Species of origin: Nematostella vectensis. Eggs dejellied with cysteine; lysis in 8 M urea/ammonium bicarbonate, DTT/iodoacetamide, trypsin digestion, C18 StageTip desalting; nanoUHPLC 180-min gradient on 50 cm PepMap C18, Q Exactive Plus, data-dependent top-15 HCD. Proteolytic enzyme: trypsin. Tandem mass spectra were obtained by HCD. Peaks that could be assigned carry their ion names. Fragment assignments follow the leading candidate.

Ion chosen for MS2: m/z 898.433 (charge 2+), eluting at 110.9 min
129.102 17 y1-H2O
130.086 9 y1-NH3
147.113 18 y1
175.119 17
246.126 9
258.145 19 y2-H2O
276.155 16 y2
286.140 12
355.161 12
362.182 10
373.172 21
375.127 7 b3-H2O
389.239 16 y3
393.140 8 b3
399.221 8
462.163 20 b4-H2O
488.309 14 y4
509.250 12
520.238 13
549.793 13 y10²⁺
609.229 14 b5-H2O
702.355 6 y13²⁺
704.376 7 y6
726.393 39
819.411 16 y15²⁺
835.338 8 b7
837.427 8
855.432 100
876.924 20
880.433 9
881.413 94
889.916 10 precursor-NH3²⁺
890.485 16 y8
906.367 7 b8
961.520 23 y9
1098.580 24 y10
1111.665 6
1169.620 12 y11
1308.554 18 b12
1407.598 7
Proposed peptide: (carb)-DSFSFAHASVTDVLEK, high
PTMs: carbamylation on the N-terminus; Theoretical neutral mass: 1794.8424 Da; Cleavages seen: 11 of 15; Species: Nematostella vectensis; Order not shown by the fragments: S2-F3, S4-F5, S9-V10, T11-D12